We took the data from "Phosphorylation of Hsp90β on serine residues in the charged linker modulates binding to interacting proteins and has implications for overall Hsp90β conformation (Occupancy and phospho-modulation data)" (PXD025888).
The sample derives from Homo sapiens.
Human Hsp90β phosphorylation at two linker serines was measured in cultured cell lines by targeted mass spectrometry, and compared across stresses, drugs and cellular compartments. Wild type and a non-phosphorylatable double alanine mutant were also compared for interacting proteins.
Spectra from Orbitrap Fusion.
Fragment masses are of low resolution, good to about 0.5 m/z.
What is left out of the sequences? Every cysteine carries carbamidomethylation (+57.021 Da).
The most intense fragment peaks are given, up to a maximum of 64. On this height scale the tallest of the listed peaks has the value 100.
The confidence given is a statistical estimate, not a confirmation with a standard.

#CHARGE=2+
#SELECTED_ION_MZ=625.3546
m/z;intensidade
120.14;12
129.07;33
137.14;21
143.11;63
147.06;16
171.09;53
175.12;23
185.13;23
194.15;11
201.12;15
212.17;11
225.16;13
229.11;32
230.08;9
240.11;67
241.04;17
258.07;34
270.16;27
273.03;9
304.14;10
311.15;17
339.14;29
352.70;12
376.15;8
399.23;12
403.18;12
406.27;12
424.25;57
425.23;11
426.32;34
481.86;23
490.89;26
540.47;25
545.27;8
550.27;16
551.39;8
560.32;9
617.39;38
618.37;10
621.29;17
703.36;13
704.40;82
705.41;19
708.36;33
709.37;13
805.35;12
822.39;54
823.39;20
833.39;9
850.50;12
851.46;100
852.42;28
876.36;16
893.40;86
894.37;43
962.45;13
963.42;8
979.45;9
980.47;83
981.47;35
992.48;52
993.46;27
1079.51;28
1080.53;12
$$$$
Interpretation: GIVEFSGK[Label:13C(6)15N(2)]PAAR[Label:13C(6)15N(4)]
Certainty: 0.99
Modifications: a heavy SILAC label on K8 and a heavy SILAC label on R12
Calculated monoisotopic mass: 1248.6945 Da
Mass error: +0.1 ppm
Protein match: Non-POU domain-containing octamer-binding protein (NONO, Q15233)
Protein positions: 191-202
Taxon: Homo sapiens
Precursor neutral mass: 1248.695 Da
Annotated peaks: 185.13 [y1]; 424.25 [y4]; 560.32 [y5]; 617.39 [y6]; 704.40 [y7]; 352.70 [y7^2]; 851.46 [y8]; 426.32 [y8^2]; 980.47 [y9]; 490.89 [y9^2]; 1079.51 [y10]; 540.47 [y10^2]; 171.09 [b2]; 270.16 [b3]; 399.23 [b4]; 406.27 [y4-H2O]; 143.11 [a2]; 120.14 [imm. F]; 425.23 [y4+i]; 618.37 [y6+i]; 705.41 [y7+i]; 852.42 [y8+i]; 981.47 [y9+i]; 1080.53 [y10+i]